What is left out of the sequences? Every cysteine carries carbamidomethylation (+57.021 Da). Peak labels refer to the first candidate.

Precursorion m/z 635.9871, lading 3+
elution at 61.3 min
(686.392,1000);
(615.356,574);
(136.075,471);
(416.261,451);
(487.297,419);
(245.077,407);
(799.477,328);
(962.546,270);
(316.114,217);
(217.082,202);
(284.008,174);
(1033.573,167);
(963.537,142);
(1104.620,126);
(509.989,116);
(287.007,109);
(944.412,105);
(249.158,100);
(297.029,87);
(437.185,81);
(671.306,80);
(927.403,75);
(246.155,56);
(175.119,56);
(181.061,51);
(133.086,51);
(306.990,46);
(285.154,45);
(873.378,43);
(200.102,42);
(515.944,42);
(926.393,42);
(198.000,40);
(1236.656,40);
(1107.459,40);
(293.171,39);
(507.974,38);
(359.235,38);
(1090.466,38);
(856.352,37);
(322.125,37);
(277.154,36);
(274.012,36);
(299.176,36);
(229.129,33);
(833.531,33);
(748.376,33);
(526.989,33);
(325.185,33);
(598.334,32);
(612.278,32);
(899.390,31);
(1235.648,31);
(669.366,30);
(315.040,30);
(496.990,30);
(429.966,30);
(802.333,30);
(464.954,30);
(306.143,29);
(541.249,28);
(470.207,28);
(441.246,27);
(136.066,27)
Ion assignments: {"y1": 175.119, "y2": 246.155, "y3": 359.235, "y4": 416.261, "y5": 487.297, "y6": 615.356, "y7": 686.392, "y8": 799.477, "y9": 962.546, "y10": 1033.573, "y11": 1104.620, "y12": 1235.648, "b2": 245.077, "b3": 316.114, "b7": 671.306, "b8": 802.333, "b9": 873.378, "b10": 944.412, "y2-NH3": 229.129, "y6-NH3": 598.334, "y7-NH3": 669.366, "b9-NH3": 856.352, "b10-H2O": 926.393, "a2": 217.082, "int(AQ)": 200.102, "int(YL-CO)": 249.158, "int(YL)": 277.154, "int(NGL)": 285.154, "int(AAY)": 306.143, "int(MAAY)": 437.185, "imm(Y)": 136.075, "y12 isotope": 1236.656}
Candidate sequences:
1. DEAANGLMAAYLAQAGLAR 0.99
PTMs: none
Molecular formula: C81H132N24O27S
Calculated mass: 1904.9414 Da
Precursor error: -1.0 ppm
Bonds covered: 14 of 18
Protein match: Collectin-11 (COLEC11, Q9BWP8)
Position in protein: 182-200
Order taken from the database: D1-E2, A4-L7

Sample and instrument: The sample was sourced from Homo sapiens. The protease used was trypsin. Fragmented by HCD.